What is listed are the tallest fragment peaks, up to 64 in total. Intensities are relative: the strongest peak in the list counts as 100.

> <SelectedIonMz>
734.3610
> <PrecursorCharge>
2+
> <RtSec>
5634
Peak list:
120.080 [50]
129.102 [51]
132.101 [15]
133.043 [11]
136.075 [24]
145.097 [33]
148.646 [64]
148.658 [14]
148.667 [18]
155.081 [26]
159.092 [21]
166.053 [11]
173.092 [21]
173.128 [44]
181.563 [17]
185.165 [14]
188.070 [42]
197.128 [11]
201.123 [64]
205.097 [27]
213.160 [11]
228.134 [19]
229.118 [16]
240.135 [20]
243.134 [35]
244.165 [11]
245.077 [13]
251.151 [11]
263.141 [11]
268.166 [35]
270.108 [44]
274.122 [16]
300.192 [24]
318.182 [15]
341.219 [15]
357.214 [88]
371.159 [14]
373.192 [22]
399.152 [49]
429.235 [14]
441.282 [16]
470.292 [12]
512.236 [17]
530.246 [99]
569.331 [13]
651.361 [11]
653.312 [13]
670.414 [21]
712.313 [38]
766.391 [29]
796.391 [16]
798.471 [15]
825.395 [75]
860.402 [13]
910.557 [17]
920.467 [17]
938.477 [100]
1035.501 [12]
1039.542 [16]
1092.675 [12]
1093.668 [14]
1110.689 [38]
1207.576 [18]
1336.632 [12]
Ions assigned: 132.101: y1, 145.097: a2, 155.081: b2-H2O, 173.092: b2, 243.134: y2-H2O, 268.166: internal LPG, 270.108: b3-H2O, 399.152: internal PGDE, 512.236: y5-H2O, 530.246: y5, 712.313: b7, 825.395: b8, 920.467: b9-H2O, 938.477: b9, 1207.576: b12, 1336.632: b13
Match: TADGMVHLLPGDEL
Certainty: probable, 90%
Modified residues: none
Formula: C63H102N16O22S
Calculated mass: 1466.7075 Da
Mass error: -0.1 ppm
Bonds covered: 6 of 13
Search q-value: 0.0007
Organism: Homo sapiens
Neutral mass: 1466.707 Da
Residues whose order the peaks leave open: T1-A2, D3-H7, P10-D12

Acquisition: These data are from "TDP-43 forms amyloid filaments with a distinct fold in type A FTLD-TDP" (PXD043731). Organism(s): Homo sapiens. The protease here was chymotrypsin. Fragmentation was carried out by HCD, with Orbitrap Eclipse as the instrument.